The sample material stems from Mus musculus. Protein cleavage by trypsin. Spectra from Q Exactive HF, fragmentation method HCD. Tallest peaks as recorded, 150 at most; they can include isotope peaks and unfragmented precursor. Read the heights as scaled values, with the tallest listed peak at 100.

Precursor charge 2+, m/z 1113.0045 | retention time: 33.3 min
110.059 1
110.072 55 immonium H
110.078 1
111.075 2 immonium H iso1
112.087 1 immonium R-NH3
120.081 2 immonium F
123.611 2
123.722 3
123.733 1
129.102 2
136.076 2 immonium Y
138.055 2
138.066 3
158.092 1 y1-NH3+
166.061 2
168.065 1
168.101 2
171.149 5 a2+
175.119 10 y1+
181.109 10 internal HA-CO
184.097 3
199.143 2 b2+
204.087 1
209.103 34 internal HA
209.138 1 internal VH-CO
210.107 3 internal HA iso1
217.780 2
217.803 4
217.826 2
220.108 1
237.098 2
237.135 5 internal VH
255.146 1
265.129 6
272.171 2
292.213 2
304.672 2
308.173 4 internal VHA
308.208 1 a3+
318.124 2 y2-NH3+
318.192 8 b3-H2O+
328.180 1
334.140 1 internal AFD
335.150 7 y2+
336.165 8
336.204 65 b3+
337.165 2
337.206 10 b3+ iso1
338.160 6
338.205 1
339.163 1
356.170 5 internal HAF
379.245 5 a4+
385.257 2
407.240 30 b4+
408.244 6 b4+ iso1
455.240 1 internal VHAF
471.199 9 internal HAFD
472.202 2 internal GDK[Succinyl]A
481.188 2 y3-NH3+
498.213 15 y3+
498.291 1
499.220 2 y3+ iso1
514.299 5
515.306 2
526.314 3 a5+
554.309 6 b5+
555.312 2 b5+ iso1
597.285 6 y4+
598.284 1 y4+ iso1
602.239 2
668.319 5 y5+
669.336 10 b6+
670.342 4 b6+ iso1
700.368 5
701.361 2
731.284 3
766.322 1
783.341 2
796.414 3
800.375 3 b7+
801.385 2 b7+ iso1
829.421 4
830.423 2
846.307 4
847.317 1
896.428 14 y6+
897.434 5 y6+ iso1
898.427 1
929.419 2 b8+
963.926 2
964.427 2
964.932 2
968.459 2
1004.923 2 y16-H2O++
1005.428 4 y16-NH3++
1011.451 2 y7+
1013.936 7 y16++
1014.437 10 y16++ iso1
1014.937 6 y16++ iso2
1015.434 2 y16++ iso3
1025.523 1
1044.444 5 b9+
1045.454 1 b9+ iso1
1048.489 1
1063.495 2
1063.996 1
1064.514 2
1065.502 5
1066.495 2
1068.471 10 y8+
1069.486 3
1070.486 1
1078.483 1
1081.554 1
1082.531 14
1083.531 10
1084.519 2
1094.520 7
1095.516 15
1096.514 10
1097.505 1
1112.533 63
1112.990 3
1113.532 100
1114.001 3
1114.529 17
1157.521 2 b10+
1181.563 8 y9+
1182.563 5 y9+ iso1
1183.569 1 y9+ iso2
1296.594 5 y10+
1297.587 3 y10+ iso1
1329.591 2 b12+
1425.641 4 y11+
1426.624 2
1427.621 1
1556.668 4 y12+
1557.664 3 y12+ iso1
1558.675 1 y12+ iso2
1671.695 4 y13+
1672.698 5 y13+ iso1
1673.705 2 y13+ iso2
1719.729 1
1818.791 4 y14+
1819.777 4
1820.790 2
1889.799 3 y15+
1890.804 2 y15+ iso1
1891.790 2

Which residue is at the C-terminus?
R, that is, arginine.

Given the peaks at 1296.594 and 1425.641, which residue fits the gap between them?
It works out to 129.047, which fits glutamate (E) (residue mass 129.043).

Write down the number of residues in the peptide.
The peptide is 18 residues long.

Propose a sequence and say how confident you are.
#1 VVHAFDMEDLGDK[Succinyl]AVYC[Carbamidomethyl]R | 99%

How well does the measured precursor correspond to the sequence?
m/z (calc) = 1113.0037; error = +0.7 ppm.

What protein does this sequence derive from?
CDGSH iron-sulfur domain-containing protein 1 (Cisd1, Q91WS0), residues 56 to 73.

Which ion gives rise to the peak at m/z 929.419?
Peak m/z 929.419 -> b8+: the first 8 residues (VVHAFDME), charge 1+.

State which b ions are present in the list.
b2, b3, b4, b5, b6, b7, b8, b9, b10 and b12.